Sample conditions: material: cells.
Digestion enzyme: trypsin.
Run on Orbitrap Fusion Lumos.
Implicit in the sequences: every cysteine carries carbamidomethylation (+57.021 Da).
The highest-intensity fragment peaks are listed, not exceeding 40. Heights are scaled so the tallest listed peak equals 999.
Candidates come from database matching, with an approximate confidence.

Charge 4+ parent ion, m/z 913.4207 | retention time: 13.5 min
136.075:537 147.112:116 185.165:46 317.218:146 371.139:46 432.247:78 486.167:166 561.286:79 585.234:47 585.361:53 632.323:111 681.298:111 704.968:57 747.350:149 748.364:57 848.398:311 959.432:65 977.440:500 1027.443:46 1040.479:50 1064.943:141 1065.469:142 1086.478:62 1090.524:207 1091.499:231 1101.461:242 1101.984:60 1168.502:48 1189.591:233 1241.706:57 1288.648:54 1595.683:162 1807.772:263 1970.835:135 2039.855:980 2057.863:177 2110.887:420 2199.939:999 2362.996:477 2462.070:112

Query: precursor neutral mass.
(m/z − 1.00728) × 4 = 3649.654 Da.

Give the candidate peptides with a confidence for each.
- FPTSLGGHGADAMHTDPDYSAAYVVIETDAEDGIK (0.99)

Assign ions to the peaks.
136.075 = imm. Y, 147.112 = y1, 317.218 = y3, 432.247 = y4, 561.286 = y5, 632.323 = y6, 747.350 = y7, 848.398 = y8, 959.432 = y9-H2O, 977.440 = y9, 1040.479 = b11, 1064.943 = b21^2+, 1090.524 = y10, 1189.591 = y11, 1595.683 = b16, 1807.772 = b18, 1970.835 = b19, 2039.855 = b20-H2O, 2057.863 = b20, 2110.887 = b21-H2O, 2199.939 = b22, 2362.996 = b23, 2462.070 = b24

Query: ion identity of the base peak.
The identity of the m/z 2199.939 peak is b22: the first 22 residues (FPTSLGGHGADAMHTDPDYSAA), charge 1+.

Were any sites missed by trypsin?
Missed cleavages: none.